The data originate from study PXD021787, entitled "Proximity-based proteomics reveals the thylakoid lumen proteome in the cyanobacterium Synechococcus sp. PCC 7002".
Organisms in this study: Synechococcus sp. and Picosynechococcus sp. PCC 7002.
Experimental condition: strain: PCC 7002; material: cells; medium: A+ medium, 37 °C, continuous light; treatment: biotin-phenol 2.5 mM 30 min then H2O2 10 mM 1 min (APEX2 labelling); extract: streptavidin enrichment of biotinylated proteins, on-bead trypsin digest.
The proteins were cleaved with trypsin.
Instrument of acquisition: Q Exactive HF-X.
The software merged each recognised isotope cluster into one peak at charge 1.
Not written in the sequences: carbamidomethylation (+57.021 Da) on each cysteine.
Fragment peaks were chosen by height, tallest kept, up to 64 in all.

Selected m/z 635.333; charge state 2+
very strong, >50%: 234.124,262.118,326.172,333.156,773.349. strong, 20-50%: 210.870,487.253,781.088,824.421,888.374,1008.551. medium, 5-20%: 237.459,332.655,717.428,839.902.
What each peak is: 234.12 (a2); 262.12 (b2); 333.16 (b3); 487.25 (y5); 824.42 (y8); 1008.55 (y10)
Ranked matches:
#1 NFAIISHPDAGK (confidence 0.90)
Modifications: none; Calculated monoisotopic mass: 1268.6513 Da; Matched intensity: 46%; Bonds covered: 4 of 11; Protein: Peptide chain release factor 3 (prfC, A0ABT6EXN2); Location: 19-30; Order not shown by the fragments: N1-F2, I5-H7, P8-K12